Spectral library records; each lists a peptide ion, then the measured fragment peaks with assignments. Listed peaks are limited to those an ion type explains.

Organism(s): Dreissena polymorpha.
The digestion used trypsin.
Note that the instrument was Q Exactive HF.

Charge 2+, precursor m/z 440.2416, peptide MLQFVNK
748.43,5[y6] 635.35,8[y5] 618.33,19[y5-17] 507.29,17[y4]
489.25,2[int. QFVN] 389.22,9[int. LQF] 375.20,8[int. QFV] 373.19,2[b3]
360.22,13[y3] 276.13,9[int. QF] 261.16,41[y2] 248.14,6[int. QF-28]
247.15,6[int. FV] 244.13,12[y2-17] 243.14,1[y2-18] 242.15,13[int. LQ]
219.15,4[int. FV-28] 217.14,100[a2] 214.12,4[int. VN] 147.11,12[y1]
130.09,8[y1-17] 129.10,30[y1-18] 120.08,6[immonium F] 104.05,67[immonium M]
101.07,20[immonium Q] 87.06,1[immonium N] 86.10,27[immonium L/I] 84.08,10[immonium K-17]
84.05,8[immonium Q-17] 72.08,18[immonium V]
Estimated confidence: confident